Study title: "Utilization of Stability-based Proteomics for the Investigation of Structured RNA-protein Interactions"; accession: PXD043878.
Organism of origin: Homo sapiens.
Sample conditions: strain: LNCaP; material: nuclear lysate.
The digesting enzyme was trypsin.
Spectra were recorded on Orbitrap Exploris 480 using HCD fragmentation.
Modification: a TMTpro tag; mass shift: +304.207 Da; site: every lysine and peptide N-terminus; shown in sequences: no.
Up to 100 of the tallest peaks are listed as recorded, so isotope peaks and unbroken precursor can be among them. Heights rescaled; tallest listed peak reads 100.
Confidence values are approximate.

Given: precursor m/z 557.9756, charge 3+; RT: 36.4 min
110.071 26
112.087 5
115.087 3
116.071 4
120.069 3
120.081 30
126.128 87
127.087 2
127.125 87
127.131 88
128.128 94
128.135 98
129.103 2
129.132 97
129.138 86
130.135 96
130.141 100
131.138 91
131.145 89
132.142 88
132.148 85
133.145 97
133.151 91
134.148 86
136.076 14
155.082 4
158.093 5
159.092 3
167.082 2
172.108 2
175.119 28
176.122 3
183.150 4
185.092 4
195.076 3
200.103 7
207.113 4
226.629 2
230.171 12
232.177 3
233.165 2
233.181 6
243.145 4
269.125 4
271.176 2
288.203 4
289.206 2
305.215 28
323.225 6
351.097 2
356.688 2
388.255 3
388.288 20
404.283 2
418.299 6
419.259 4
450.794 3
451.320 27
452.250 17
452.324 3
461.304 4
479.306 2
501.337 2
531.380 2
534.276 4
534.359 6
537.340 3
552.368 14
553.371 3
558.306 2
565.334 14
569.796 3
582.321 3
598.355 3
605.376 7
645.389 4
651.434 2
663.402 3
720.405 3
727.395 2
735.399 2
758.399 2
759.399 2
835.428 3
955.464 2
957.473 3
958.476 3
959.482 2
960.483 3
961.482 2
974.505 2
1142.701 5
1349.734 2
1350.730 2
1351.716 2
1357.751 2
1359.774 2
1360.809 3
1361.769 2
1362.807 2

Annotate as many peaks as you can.
130.141	reporter
128.135	reporter
133.145	reporter
129.132	reporter
130.135	reporter
128.128	reporter
133.151	reporter
131.138	reporter
131.145	reporter
132.142	reporter
127.131	reporter
127.125	reporter
126.128	reporter
129.138	reporter
134.148	reporter
132.148	reporter
120.081	Imm-F
175.119	y1
305.215	cleaved tag
136.076	Imm-Y
605.376	y5
158.093	y1-NH3
112.087	Imm-R-NH3
288.203	y2
534.276	b6^2
419.259	b1
582.321	b2
720.405	y6
569.796	b7^2
835.428	y7
176.122	y1 isotope
271.176	y2-NH3
289.206	y2 isotope
974.505	y8-NH3

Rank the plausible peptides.
#1 NYVRDDAVFIR - 99%